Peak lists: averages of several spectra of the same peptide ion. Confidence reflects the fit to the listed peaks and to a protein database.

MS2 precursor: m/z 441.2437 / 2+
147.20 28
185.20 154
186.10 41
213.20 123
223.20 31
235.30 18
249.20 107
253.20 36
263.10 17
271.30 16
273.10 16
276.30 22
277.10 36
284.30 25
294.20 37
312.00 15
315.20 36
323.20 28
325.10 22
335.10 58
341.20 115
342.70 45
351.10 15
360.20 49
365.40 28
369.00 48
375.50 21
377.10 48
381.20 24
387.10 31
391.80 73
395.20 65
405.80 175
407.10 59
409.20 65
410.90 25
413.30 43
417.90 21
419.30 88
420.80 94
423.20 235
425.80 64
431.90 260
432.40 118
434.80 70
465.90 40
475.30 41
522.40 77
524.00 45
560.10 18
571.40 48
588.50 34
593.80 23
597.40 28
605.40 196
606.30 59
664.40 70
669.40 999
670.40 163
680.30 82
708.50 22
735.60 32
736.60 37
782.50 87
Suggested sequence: VIM[Oxidation]DIFK
Match confidence: confident
Other candidates: none
PTMs: oxidation on M3 | Bond coverage: 6 of 6 | Source protein: NuA4 acetyltransferase complex subunit Tra2 (tra2, Q10064) | Protein positions: 121-127 | Organism: Schizosaccharomyces pombe
Labelled peaks:
147.20: y1
185.20: a2
213.20: b2
276.30: y2-H2O
294.20: y2
360.20: b3
432.40: precursor-H2O++
475.30: b4
522.40: y4
588.50: b5
669.40: y5
670.40: y5 M+1
782.50: y6

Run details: The sample material stems from Schizosaccharomyces pombe. Peptides were fragmented with CID. The fragment scans are low resolution (about ±0.5 m/z).